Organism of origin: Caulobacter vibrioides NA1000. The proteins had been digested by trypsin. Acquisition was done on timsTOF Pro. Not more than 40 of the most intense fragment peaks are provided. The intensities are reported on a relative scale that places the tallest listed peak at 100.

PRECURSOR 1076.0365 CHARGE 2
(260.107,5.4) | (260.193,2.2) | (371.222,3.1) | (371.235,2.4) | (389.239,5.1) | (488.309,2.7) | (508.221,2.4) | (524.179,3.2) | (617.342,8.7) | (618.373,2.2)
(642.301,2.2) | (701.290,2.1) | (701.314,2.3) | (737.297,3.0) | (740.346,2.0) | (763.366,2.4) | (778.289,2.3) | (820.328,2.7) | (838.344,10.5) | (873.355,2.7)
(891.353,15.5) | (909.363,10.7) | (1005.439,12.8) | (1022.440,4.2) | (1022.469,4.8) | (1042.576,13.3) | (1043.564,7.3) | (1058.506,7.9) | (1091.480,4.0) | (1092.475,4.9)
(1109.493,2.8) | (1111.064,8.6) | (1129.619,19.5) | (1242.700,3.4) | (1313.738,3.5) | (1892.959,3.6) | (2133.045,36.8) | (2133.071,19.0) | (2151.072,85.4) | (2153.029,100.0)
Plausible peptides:
#1 VC[Carbamidomethyl]FTDNTALSPTNIEVELK (99%)
PTMs: carbamidomethylation on C2
Calculated mass: 2150.0565 Da
Bond coverage: 11 of 18
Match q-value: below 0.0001
Organism: Caulobacter vibrioides
Neutral mass: 2150.058 Da
Residues the ladder does not order: V1-C2, F3-T4, D5-N6, P11-I14, L18-K19
Fragment assignments: y2 at 260.19 | y3 at 389.24 | y4 at 488.31 | y5 at 617.34 | y9 at 1042.58 | y10 at 1129.62 | y11 at 1242.70 | y12 at 1313.74 | b2 at 260.11 | b4 at 508.22 | b6 at 737.30 | b7 at 838.34 | b8 at 909.36 | b9 at 1022.47 | b10 at 1109.49 | y3-18 at 371.24 | b7-18 at 820.33 | b8-18 at 891.35 | b9-17 at 1005.44 | b10-18 at 1091.48 | b10-17 at 1092.48 | prec at 2151.07 | int. C[Carbamidomethyl]FTD at 524.18